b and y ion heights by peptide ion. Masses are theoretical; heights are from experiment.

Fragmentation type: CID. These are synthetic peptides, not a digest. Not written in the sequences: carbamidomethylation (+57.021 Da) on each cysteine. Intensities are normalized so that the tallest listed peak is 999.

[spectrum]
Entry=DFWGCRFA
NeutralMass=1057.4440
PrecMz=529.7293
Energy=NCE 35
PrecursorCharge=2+
peak	m/z	intensidade	atribuição
1	398.682	999	y6^2+
2	610.277	841	y5
3	796.356	593	y6
4	449.182	325	b3
5	485.205	320	b7^2+
6	263.103	178	b2
7	506.203	166	b4
8	553.255	153	y4
9	822.335	140	b6
10	393.224	114	y3
11	666.234	83	b5
12	237.123	62	y2
13	472.216	58	y7^2+
14	411.671	28	b6^2+
15	969.404	13	b7
16	277.131	5	y4^2+
17	943.424	4	y7

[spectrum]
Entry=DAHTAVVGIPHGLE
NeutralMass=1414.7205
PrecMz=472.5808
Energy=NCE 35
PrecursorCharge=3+
peak	m/z	intensidade	atribuição
1	432.732	999	b9^2+
2	552.278	790	y5
3	634.841	550	b13^2+
4	455.225	542	y4
5	460.764	354	y9^2+
6	595.283	293	b6
7	722.383	280	y7
8	751.373	240	b8
9	347.680	224	b7^2+
10	148.060	202	y1
11	376.190	186	b8^2+
12	411.229	181	y8^2+
13	333.184	159	y6^2+
14	615.336	156	y12^2+
15	361.695	139	y7^2+
16	578.299	111	b12^2+
17	261.145	99	y2
18	694.352	99	b7
19	276.642	96	y5^2+
20	298.145	76	b6^2+
21	665.362	69	y6
22	187.071	66	b2
23	496.215	56	b5
24	496.282	56	y10^2+
25	546.806	52	y11^2+
26	549.788	46	b11^2+
27	228.116	44	y4^2+
28	425.178	39	b4
29	213.093	38	b4^2+
30	324.130	35	b3
31	318.166	21	y3
32	864.457	14	b9
33	821.452	14	y8
34	481.259	13	b10^2+
35	961.510	2	b10

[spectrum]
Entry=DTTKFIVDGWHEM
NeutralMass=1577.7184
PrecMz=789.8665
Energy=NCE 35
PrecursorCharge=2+
peak	m/z	intensidade	atribuição
1	715.341	999	b12^2+
2	659.261	756	y5
3	1133.508	581	y9
4	920.472	526	b8
5	873.356	500	y7
6	986.440	456	y8
7	706.377	445	b6
8	774.288	439	y6
9	732.353	416	y12^2+
10	650.820	287	b11^2+
11	416.160	278	y3
12	1163.573	230	b10
13	593.293	204	b5
14	805.445	192	b7
15	681.829	170	y11^2+
16	631.305	129	y10^2+
17	1300.632	88	b11
18	602.239	64	y4
19	446.225	56	b4
20	1261.603	38	y10
21	977.494	36	b9
22	567.258	22	y9^2+
23	318.130	15	b3
24	1362.651	12	y11
25	279.101	12	y2
26	582.290	12	b10^2+
27	489.251	9	b9^2+
28	1429.675	4	b12
29	387.647	4	y6^2+
30	437.182	4	y7^2+
31	403.226	1	b7^2+

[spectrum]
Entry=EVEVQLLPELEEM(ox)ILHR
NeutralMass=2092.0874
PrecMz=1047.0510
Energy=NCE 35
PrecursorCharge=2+
peak	m/z	intensidade	atribuição
1	1282.646	999	y10
2	1395.730	184	y11
3	811.456	144	b7
4	698.369	114	y11^2+
5	698.372	114	b6
6	1508.814	68	y12
7	868.474	53	y14^2+
8	943.467	38	y7
9	932.995	35	y15^2+
10	814.424	32	y6
11	818.940	29	y13^2+
12	1636.873	26	y13
13	425.262	26	y3
14	1056.551	23	y8
15	585.288	21	b5
16	685.381	20	y5
17	1918.983	16	b16
18	641.827	16	y10^2+
19	538.346	16	y4
20	1185.593	14	y9
21	358.161	13	b3
22	982.530	12	y16^2+
23	457.229	12	b4
24	754.911	12	y12^2+
25	312.178	10	y2
26	1668.840	9	b14
27	1150.635	8	b10
28	1279.678	7	b11
29	1781.924	6	b15
30	1555.756	5	b13
31	1408.721	4	b12
32	908.509	3	b8
33	1735.941	3	y14
34	593.300	1	y9^2+
35	1864.984	1	y15
36	528.779	1	y8^2+

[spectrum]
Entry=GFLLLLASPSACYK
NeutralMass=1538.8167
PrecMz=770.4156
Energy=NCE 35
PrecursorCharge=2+
peak	m/z	intensidade	atribuição
1	812.361	999	y7
2	725.329	797	y6
3	728.471	779	b7
4	883.398	560	y8
5	815.503	529	b8
6	657.433	428	b6
7	996.482	277	y9
8	544.349	178	b5
9	741.905	110	y13^2+
10	1393.718	92	b13
11	1070.625	87	b11
12	470.207	80	y3
13	1109.566	80	y10
14	1230.655	70	b12
15	431.265	60	b4
16	318.181	38	b3
17	541.244	36	y4
18	999.587	33	b10
19	310.176	31	y2
20	628.276	23	y5
21	1222.650	17	y11
22	668.371	15	y12^2+
23	912.555	7	b9
24	442.203	6	y8^2+
25	555.287	5	y10^2+
26	1335.734	3	y12

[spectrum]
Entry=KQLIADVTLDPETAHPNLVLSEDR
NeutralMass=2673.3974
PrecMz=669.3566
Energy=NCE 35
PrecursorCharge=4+
peak	m/z	intensidade	atribuição
1	789.400	999	y14^2+
2	846.913	709	y15^2+
3	526.602	494	y14^3+
4	549.314	386	b10^2+
5	483.329	198	b4
6	849.441	188	y23^3+
7	602.639	165	y16^3+
8	564.944	160	y15^3+
9	953.979	133	y17^2+
10	903.455	131	y16^2+
11	768.461	130	b7
12	869.509	128	b8
13	636.322	119	y17^3+
14	435.258	103	b8^2+
15	619.305	91	y5
16	615.323	89	b17^3+
17	554.366	86	b5
18	491.800	79	b9^2+
19	590.309	74	y10^2+
20	731.366	74	y20^3+
21	834.102	68	b23^3+
22	1097.620	67	b10
23	748.404	62	b14^2+
24	686.041	57	b19^3+
25	979.023	53	b18^2+
26	506.221	48	y4
27	723.735	46	b20^3+
28	712.885	45	b13^2+
29	752.746	44	b21^3+
30	795.760	44	b22^3+
31	662.361	44	b12^2+
32	806.755	38	y22^3+
33	865.460	37	b16^2+
34	982.593	37	b9
35	707.687	34	y19^3+
36	384.734	31	b7^2+
37	816.933	31	b15^2+
38	577.309	31	b16^3+
39	676.352	31	y12^2+
40	370.245	30	b3
41	831.457	30	y7
42	922.481	30	b17^2+
43	718.373	27	y6
44	521.780	26	y9^2+
45	494.251	25	y13^3+
46	473.254	21	y8^2+
47	310.156	21	y5^2+
48	945.500	18	y8
49	417.554	15	y11^3+
50	257.161	14	b2
51	451.237	14	y12^3+
52	419.188	13	y3
53	277.687	12	b5^2+
54	416.232	12	y7^2+
55	1209.629	11	y22^2+
56	393.875	10	y10^3+
57	1128.615	9	b21^2+
58	242.168	9	b4^2+
59	290.146	8	y2
60	1003.513	7	y18^2+
61	1042.553	7	y9
62	1323.715	6	b12
63	210.098	4	y3^2+
64	1085.099	3	b20^2+
65	1096.545	3	y20^2+
66	1179.612	1	y10
67	1351.696	1	y12
68	335.200	1	b6^2+
69	1194.673	1	b11

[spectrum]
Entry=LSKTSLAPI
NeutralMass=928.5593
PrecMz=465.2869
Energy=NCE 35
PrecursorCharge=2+
peak	m/z	intensidade	atribuição
1	701.419	999	b7
2	229.155	978	y2
3	399.740	234	b8^2+
4	630.382	162	b6
5	729.451	156	y7
6	300.192	147	y3
7	408.745	77	y8^2+
8	201.123	76	b2
9	816.483	68	y8
10	798.472	66	b8
11	601.356	37	y6
12	430.266	34	b4
13	329.218	25	b3
14	413.276	16	y4
15	517.298	13	b5
16	500.308	12	y5
17	365.229	8	y7^2+
18	351.213	7	b7^2+
19	132.102	4	y1
20	259.153	1	b5^2+

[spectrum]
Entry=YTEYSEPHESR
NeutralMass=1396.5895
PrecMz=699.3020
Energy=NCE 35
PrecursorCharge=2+
peak	m/z	intensidade	atribuição
1	625.305	999	y5
2	841.380	542	y7
3	1004.443	341	y8
4	567.247	268	y9^2+
5	754.348	248	y6
6	1133.486	170	y9
7	617.770	155	y10^2+
8	1136.453	126	b9
9	394.161	109	b3
10	262.151	109	y2
11	773.299	91	b6
12	557.224	76	b4
13	265.118	64	b2
14	391.194	63	y3
15	1007.411	60	b8
16	502.725	52	y8^2+
17	528.253	39	y4
18	644.256	34	b5
19	421.194	18	y7^2+
20	1223.485	17	b10
21	313.156	13	y5^2+
22	1234.533	11	y10
23	870.352	8	b7
24	377.678	4	y6^2+
25	568.730	4	b9^2+
26	504.209	2	b8^2+
27	612.246	2	b10^2+

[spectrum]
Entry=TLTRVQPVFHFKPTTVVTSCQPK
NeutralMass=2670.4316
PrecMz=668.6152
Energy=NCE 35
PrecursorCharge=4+
peak	m/z	intensidade	atribuição
1	720.334	999	y6
2	651.375	864	b17^3+
3	819.403	615	y7
4	619.287	477	y5
5	927.025	463	b16^2+
6	609.313	438	y11^2+
7	918.471	405	y8
8	618.353	329	b16^3+
9	888.959	215	y15^2+
10	532.255	211	y4
11	976.559	184	b17^2+
12	877.491	180	b15^2+
13	815.424	164	y14^2+
14	658.349	138	y17^3+
15	699.415	138	b6
16	592.975	135	y15^3+
17	685.058	114	b18^3+
18	796.468	111	b7
19	714.069	105	b19^3+
20	746.895	102	y13^2+
21	895.536	102	b8
22	571.356	86	b5
23	826.967	75	b14^2+
24	590.335	70	b10^2+
25	448.272	69	b8^2+
26	727.917	66	b12^2+
27	551.647	58	b14^3+
28	776.443	54	b13^2+
29	410.205	54	y7^2+
30	1042.604	49	b9
31	734.058	48	y19^3+
32	350.211	47	b6^2+
33	521.806	45	b9^2+
34	517.965	43	b13^3+
35	360.671	40	y6^2+
36	244.166	39	y2
37	485.614	39	b12^3+
38	842.449	37	b22^3+
39	673.361	37	y12^2+
40	510.263	36	y9^2+
41	767.412	35	b20^3+
42	472.288	35	b4
43	498.266	31	y13^3+
44	372.224	30	y3
45	459.739	27	y8^2+
46	310.147	23	y5^2+
47	938.493	22	y16^2+
48	786.091	20	y20^3+
49	1019.519	18	y9
50	215.139	18	b2
51	442.915	16	b11^3+
52	1326.732	16	b11
53	316.187	14	b3
54	1179.663	14	b10
55	1027.083	13	b18^2+
56	1178.633	9	y20^2+
57	1217.620	9	y11
58	286.182	9	b5^2+
59	449.243	8	y12^3+
60	1100.583	7	y19^2+
61	1229.157	4	y21^2+
62	1120.567	2	y10
63	1070.599	2	b19^2+
64	1345.714	2	y12
65	1454.827	2	b12

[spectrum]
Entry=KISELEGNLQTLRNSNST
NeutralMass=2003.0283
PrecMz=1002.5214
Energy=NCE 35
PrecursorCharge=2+
peak	m/z	intensidade	atribuição
1	984.536	999	b9
2	942.992	538	b17^2+
3	1304.655	427	y12
4	892.448	295	y8
5	678.317	252	y6
6	899.476	206	b16^2+
7	1326.726	144	b12
8	1433.698	144	y13
9	1020.507	137	y9
10	791.401	137	y7
11	1133.591	131	y10
12	938.474	130	y17^2+
13	700.388	125	b6
14	1112.595	117	b10
15	1546.782	102	y14
16	1762.857	100	y16
17	871.452	89	b8
18	842.455	87	b15^2+
19	1247.634	85	y11
20	798.939	77	b14^2+
21	1482.828	67	b13
22	1213.642	60	b11
23	838.416	42	y15^2+
24	571.345	39	b5
25	757.409	34	b7
26	1675.825	32	y15
27	881.932	31	y16^2+
28	458.261	28	b4
29	624.321	17	y11^2+
30	717.353	12	y13^2+
31	567.299	10	y10^2+
32	607.325	9	b11^2+
33	1683.902	8	b15
34	1596.870	7	b14
35	1875.941	7	y17
36	522.215	6	y5
37	329.218	4	b3
38	408.173	4	y4
39	1797.945	3	b16
40	321.140	3	y3

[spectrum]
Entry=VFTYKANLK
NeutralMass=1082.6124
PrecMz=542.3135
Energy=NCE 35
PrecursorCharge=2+
peak	m/z	intensidade	atribuição
1	837.483	999	y7
2	419.245	650	y7^2+
3	492.779	559	y8^2+
4	736.435	279	y6
5	445.277	185	y4
6	573.372	185	y5
7	247.144	179	b2
8	937.514	119	b8
9	348.192	92	b3
10	374.240	43	y3
11	984.551	38	y8
12	710.387	35	b6
13	511.255	35	b4
14	824.430	34	b7
15	260.197	18	y2
16	368.721	12	y6^2+
17	639.350	12	b5
18	469.261	5	b8^2+
19	287.190	1	y5^2+
20	355.697	1	b6^2+
21	320.179	1	b5^2+

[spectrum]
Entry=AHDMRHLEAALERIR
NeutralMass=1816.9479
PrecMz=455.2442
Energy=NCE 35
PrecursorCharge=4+
peak	m/z	intensidade	atribuição
1	537.291	999	y13^3+
2	498.949	901	y12^3+
3	209.103	85	b2
4	582.978	77	y14^3+
5	531.251	69	b9^2+
6	604.349	65	y10^2+
7	324.130	64	b3
8	535.819	61	y9^2+
9	414.756	53	y7^2+
10	479.277	47	y8^2+
11	403.235	45	y10^3+
12	510.925	33	b13^3+
13	306.140	33	b5^2+
14	191.787	27	y4^3+
15	566.769	25	b10^2+
16	431.211	23	b7^2+
17	222.656	22	y3^2+
18	495.732	19	b8^2+
19	374.669	18	b6^2+
20	175.119	14	y1
21	253.161	12	y6^3+
22	687.833	11	b12^2+
23	288.203	10	y2
24	379.238	10	y6^2+
25	228.089	9	b4^2+
26	573.347	8	y4
27	748.331	8	b6
28	611.272	7	b5
29	357.549	6	y9^3+
30	623.311	6	b11^2+
31	343.719	4	y5^2+
32	354.503	3	b9^3+
33	229.482	2	y5^3+
34	686.431	2	y5
35	287.177	2	y4^2+
36	378.182	1	b10^3+
37	757.468	1	y6
38	828.505	1	y7
39	861.415	1	b7
40	250.115	1	b6^3+
41	682.399	1	y11^2+
42	458.891	1	b12^3+
43	1061.495	1	b9
44	957.548	1	y8